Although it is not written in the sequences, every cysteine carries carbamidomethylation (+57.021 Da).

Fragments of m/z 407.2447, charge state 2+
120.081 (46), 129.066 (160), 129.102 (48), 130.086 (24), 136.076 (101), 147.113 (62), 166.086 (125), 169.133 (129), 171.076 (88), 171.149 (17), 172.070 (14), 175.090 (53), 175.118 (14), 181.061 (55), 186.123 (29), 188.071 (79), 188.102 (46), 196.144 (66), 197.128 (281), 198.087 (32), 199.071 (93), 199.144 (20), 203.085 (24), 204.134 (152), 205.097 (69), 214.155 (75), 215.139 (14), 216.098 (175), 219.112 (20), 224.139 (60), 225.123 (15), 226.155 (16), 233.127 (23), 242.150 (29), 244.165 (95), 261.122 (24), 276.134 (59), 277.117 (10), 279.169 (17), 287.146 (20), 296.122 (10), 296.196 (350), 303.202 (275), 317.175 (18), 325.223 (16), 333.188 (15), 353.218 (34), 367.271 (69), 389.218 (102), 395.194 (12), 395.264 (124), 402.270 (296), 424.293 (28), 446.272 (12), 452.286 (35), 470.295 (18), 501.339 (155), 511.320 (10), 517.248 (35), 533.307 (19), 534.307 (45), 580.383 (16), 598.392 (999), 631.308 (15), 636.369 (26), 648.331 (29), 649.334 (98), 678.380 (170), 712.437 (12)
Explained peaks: 147.113 y1 | 204.134 y2 | 303.202 y3 | 402.270 y4 | 501.339 y5 | 598.392 y6 | 712.437 y7 | 216.098 b2 | 129.102 y1-H2O | 130.086 y1-NH3 | 186.123 y2-H2O | 198.087 b2-H2O | 199.071 b2-NH3 | 296.122 b3-NH3 | 395.194 b4-NH3 | 188.102 a2 | 169.133 int(PV-CO) | 171.149 int(VV-CO) | 197.128 int(PV) | 199.144 int(VV) | 296.196 int(PVV) | 395.264 int(PVVV) | 452.286 int(PVVVG)
First choice: TNPVVVGK
Est. probability: 0.99
Close rivals: none
Elemental formula: C36H64N10O11
Error: -0.9 ppm
Intensity explained: 61%
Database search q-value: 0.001
Residues the ladder does not order: none

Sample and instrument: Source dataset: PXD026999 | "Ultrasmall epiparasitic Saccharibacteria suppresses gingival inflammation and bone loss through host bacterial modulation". The analysed material came from Schaalia odontolytica. Sample conditions: material: cell wall; medium: brain heart infusion (BHI) broth; time: 24 h growth; extract: mutanolysin-released cell wall proteins. The proteins had been digested by trypsin. The peptides were measured on Orbitrap Fusion.